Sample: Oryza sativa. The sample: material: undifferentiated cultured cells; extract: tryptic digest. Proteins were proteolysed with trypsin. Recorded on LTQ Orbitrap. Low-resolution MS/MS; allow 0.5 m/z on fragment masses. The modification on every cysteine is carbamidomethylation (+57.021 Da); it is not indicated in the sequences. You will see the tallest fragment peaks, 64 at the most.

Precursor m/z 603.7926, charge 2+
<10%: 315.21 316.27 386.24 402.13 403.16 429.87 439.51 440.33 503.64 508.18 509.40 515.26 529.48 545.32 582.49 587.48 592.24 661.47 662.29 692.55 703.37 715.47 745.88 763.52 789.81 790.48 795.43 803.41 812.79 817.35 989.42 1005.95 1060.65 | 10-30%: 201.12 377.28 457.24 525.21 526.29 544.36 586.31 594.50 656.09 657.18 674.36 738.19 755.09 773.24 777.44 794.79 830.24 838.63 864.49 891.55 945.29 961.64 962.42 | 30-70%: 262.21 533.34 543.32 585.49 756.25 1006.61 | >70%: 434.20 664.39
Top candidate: SIDNLMVGDSR - secure
PTMs: none; Elemental formula: C48H83N15O19S; Cleavages seen: 8 of 10; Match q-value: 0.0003; Order not shown by the fragments: S1-I2, S10-R11
Fragment assignments: 664.39 -> y6, 434.20 -> y4, 533.34 -> y5, 1006.61 -> y9, 262.21 -> y2, 543.32 -> b5, 526.29 -> b5-NH3, 891.55 -> y8, 377.28 -> y3, 674.36 -> b6, 777.44 -> y7, 201.12 -> b2, 989.42 -> y9-NH3, 515.26 -> y5-H2O